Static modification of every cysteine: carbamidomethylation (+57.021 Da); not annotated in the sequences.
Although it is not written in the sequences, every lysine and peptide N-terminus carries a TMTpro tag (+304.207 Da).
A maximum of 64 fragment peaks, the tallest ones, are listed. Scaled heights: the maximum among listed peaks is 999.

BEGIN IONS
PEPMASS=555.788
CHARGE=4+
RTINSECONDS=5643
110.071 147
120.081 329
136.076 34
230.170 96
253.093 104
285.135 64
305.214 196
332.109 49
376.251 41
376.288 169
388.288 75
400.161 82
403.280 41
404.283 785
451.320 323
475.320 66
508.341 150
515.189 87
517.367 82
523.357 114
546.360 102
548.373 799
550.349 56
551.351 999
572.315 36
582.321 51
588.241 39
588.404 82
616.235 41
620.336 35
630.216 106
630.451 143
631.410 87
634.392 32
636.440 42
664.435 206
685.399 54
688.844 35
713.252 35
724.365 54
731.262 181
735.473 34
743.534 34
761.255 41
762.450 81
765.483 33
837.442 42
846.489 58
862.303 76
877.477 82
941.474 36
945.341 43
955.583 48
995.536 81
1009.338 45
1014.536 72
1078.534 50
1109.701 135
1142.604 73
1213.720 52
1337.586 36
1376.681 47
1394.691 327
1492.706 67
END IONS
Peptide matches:
#1 VFITDDFHDMM(ox)PK | 0.55
#2 VFITDDFHDM(ox)MPK | 0.45
Positional isomers that this scan does not fully resolve.
Protein match: Endoplasmin (Hsp90b1, P08113) | Measured neutral mass: 2219.123 Da
Fragment assignments (best match): 110.07: immonium H | 120.08: immonium F | 253.09: int(HD) | 285.14: int(FH) | 305.21: whole tag | 332.11: int(TDD) | 376.29: a1 | 400.16: int(DFH) | 404.28: b1 | 451.32: y1 | 515.19: int(DDFH) | 523.36: a2 | 548.37: y2 | 551.35: b2 | 631.41: y3-CH4SO | 636.44: a3 | 664.44: b3 | 688.84: b9-H2O 2+ | 762.45: y4-CH4SO | 765.48: b4 | 877.48: y5-CH4SO | 941.47: y5 | 995.54: b6 | 1014.54: y6-CH4SO | 1078.53: y6 | 1142.60: b7 | 1376.68: b9-H2O | 1394.69: b9 | 1492.71: y10-CH4SO

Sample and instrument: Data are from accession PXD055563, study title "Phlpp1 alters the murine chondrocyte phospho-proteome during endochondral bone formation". Species: Mus musculus. Sample conditions: material: chondrocytes; extract: total protein (unenriched); fraction: 07. Digestion of the proteins employed trypsin. Data were collected on Orbitrap Fusion Lumos.